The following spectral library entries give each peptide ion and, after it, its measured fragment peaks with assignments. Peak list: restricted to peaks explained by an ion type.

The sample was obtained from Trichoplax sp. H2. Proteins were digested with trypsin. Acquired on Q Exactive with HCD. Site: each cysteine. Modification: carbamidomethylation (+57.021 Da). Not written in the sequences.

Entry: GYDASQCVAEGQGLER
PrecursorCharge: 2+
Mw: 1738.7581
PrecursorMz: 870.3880
data:
  136.08: 18  # imm Y
  175.12: 49  # y1
  193.10: 51  # a2
  221.09: 37  # b2
  336.12: 66  # b3
  407.16: 15  # b4
  474.26: 12  # y4
  659.35: 74  # y6
  788.39: 52  # y7
  859.42: 100  # y8
  958.49: 47  # y9
  1118.53: 39  # y10
  1333.63: 11  # y12
Match confidence: high